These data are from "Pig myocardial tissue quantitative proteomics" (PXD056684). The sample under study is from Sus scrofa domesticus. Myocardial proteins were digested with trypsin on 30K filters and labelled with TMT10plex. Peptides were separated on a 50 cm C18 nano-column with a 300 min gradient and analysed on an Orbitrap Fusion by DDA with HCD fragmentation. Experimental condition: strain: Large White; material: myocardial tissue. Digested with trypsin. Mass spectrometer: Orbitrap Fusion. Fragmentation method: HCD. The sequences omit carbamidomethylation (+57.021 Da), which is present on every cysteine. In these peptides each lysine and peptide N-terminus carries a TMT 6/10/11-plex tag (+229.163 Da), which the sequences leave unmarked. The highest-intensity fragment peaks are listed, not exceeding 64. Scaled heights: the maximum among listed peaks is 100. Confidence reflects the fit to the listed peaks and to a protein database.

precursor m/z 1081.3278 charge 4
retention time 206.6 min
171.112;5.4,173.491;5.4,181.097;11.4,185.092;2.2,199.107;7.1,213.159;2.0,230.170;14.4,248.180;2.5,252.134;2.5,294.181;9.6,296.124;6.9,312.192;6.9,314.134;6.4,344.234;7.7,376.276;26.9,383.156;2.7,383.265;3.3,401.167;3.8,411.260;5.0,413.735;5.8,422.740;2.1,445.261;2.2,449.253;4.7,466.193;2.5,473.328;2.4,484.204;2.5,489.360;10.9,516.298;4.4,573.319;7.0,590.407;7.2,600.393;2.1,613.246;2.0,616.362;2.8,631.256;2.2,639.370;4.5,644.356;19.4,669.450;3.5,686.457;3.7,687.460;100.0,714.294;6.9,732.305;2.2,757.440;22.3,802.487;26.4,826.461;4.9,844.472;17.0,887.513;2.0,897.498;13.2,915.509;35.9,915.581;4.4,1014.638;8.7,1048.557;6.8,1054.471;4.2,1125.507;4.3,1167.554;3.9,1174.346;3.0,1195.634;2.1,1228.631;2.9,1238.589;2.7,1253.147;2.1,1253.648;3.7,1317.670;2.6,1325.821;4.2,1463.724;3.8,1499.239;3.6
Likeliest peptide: NTAGAISAPSESTETIICKDEYEAPTIVLDPTIK (confidence 99%)
Theoretical neutral mass: 4321.2859 Da
Precursor mass error: -0.9 ppm
Backbone bonds with an ion: 19 of 33
Order taken from the database: N1-T2, P9-E11, S12-K19, Y22-E23, P25-I27, V28-L29
Peak identities: {"y1": 376.276, "y2": 489.360, "y3": 590.407, "y4": 687.460, "y4(2+)": 344.234, "y5": 802.487, "y7": 1014.638, "y10": 1325.821, "b2": 445.261, "b3": 516.298, "b4": 573.319, "b5": 644.356, "b6": 757.440, "b7": 844.472, "b8": 915.509, "b11": 1228.631, "b19(2+)": 1195.634, "b20(2+)": 1253.147, "b21(2+)": 1317.670, "b23(2+)": 1463.724, "b24(2+)": 1499.239, "y4-H2O": 669.450, "b7-H2O": 826.461, "b8-H2O": 897.498, "a5": 616.362, "a8": 887.513, "PT-CO internal": 171.112, "PT-H2O internal": 181.097, "PS internal": 185.092, "PT internal": 199.107, "IV internal": 213.159, "PTI-H2O internal": 294.181, "PSE-H2O internal": 296.124, "PTI internal": 312.192, "PSE internal": 314.134, "PSES internal": 401.167, "PTIV internal": 411.260, "PSESTE internal": 631.256, "PTIVLD internal": 639.370, "whole tag": 230.170, "b20(2+) M+1": 1253.648}